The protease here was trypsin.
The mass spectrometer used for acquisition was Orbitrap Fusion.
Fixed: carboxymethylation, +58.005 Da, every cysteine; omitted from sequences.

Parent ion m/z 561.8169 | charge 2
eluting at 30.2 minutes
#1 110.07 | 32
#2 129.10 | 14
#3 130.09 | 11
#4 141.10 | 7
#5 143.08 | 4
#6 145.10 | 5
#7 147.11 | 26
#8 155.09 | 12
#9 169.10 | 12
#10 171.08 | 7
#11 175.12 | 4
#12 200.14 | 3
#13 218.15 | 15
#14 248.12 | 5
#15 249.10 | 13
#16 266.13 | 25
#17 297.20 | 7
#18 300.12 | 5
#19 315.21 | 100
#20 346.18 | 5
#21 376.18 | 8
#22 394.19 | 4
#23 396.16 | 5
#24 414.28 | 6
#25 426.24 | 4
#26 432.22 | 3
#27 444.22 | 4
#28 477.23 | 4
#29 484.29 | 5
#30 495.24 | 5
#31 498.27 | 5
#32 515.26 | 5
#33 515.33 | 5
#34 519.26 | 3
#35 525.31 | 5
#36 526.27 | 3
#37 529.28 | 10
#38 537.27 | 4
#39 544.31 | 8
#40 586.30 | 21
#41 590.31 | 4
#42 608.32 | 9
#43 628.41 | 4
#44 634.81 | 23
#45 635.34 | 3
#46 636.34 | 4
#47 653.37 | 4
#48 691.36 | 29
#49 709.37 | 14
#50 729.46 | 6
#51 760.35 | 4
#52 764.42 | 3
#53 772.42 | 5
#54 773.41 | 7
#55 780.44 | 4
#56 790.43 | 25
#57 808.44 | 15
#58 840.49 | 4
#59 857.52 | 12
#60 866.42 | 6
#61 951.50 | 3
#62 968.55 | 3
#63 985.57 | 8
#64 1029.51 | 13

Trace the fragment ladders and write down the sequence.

The neutral mass of the precursor (m/z 561.8169, 2+) is 1121.619 Da.

y ions: C-terminus first, starting mass water plus a proton (19.018):
y1 147.11: +128.09 = K
y2 218.15: +71.04 = A
y3 315.21: +97.06 = P
y4 414.28: +99.07 = V
y5 515.33: +101.05 = T
y6 628.41: +113.08 = L/I
y7 729.46: +101.05 = T
y8 857.52: +128.06 = Q
y9 985.57: +128.05 = Q
From the final y ion to the whole peptide (MH+): 137.06 = H

Starting from a proton (1.007), the b series reads from the N-terminus:
b2 266.13: +265.12 = a gap that fits H + Q (order open)
b3 394.19: +128.06 = Q
b4 495.24: +101.05 = T
b5 608.32: +113.08 = L/I
b6 709.37: +101.05 = T
b7 808.44: +99.07 = V
The gap from the last b ion to the whole peptide (MH+, less water) is 296.18, which corresponds to a gap of unknown composition

Assigned peptide HQQTLTVPAK, theoretical mass 1121.619 Da. The ladders do not distinguish L from I.

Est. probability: 99%
Fragment annotation:
ion	m/z
y1	147.11
y2	218.15
y3	315.21
y4	414.28
y5	515.33
y6	628.41
y7	729.46
y8	857.52
y9	985.57
b2	266.13
b3	394.19
b4	495.24
b5	608.32
b6	709.37
b7	808.44
y1-H2O	129.10
y1-NH3	130.09
y2-H2O	200.14
y3-H2O	297.20
y8-NH3	840.49
y9-NH3	968.55
y9-H2O++	484.29
b2-H2O	248.12
b2-NH3	249.10
b3-H2O	376.18
b4-H2O	477.23
b5-H2O	590.31
b6-H2O	691.36
b6-H2O++	346.18
b7-H2O	790.43
internal-PA-CO	141.10
internal-PA	169.10
immonium H	110.07